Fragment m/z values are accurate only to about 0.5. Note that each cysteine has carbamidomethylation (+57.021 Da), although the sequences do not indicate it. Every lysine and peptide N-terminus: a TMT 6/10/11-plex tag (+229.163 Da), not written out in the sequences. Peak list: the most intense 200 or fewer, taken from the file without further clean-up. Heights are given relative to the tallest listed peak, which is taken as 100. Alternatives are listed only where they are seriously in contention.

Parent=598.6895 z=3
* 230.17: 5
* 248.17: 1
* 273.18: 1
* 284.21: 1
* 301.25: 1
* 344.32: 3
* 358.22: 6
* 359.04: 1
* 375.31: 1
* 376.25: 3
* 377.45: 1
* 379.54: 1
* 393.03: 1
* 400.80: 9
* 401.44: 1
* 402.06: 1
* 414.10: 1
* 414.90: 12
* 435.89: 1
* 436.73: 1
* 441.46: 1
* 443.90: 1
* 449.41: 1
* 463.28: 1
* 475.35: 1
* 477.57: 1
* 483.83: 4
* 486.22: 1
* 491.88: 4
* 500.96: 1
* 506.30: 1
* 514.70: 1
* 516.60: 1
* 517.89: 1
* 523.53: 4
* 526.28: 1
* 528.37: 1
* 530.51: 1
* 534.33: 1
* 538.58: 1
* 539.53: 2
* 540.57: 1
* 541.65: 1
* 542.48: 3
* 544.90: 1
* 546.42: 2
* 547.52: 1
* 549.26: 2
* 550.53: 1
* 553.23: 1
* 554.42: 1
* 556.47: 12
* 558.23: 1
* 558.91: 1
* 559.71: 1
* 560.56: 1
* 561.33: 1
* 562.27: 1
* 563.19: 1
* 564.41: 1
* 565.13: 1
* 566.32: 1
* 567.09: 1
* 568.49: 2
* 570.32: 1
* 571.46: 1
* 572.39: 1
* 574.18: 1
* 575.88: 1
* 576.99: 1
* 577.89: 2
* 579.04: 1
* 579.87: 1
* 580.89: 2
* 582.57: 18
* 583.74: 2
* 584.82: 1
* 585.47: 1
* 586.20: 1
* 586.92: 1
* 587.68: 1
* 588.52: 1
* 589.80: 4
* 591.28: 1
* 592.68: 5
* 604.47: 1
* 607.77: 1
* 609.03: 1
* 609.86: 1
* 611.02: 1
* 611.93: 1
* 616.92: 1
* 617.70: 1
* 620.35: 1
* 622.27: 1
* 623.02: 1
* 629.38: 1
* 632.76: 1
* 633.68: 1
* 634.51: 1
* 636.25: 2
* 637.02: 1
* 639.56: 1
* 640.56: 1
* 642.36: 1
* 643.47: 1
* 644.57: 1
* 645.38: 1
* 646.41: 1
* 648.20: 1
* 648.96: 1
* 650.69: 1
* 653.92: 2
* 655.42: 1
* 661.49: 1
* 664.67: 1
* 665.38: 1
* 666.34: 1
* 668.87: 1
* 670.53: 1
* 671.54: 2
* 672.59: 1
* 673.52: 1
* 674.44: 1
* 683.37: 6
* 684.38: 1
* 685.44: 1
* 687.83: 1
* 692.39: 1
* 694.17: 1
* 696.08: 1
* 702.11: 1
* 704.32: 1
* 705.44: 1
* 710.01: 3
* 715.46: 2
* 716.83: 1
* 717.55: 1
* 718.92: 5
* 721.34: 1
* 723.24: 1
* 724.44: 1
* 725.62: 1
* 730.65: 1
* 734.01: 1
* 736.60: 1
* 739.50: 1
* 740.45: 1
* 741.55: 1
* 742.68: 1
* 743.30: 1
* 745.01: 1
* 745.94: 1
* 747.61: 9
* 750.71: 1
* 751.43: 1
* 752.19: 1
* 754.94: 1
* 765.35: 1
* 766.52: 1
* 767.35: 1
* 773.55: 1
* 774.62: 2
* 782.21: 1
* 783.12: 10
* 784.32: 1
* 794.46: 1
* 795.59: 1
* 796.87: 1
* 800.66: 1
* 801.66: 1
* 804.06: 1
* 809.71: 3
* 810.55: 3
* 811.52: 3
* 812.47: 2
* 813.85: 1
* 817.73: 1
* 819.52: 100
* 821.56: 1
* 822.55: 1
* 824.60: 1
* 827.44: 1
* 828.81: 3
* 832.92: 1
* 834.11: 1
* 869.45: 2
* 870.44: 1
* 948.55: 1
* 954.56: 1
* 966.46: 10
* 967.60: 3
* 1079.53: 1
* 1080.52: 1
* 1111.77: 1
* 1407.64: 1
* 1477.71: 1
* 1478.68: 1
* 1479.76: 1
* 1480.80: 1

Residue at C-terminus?
Lysine, written K.

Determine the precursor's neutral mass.
1793.047 Da; that is (m/z − 1.00728) times 3.

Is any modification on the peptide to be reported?
No, none.

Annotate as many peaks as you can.
y1 376.25, y2 523.53, y3 683.37, y6 966.46, y6 2+ 483.83, y8 2+ 718.92, y9 2+ 747.61, b3 715.46, b4 2+ 414.90, b6 2+ 491.88, b7 2+ 556.47, b8 2+ 636.25, b4-H2O 810.55, precursor-H2O 3+ 592.68, y1 isotope 377.45, y3 isotope 684.38, y6 isotope 967.60

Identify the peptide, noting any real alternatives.
#1 AGKLPGECFK | 99%

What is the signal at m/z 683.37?
What appears at m/z 683.37 is y3, namely the last 3 residues (CFK), charge 1+.

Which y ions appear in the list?
y1, y2, y3, y6, y8 and y9.

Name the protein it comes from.
Adenine phosphoribosyltransferase 1 (APT1, P49435), residues 91 to 100.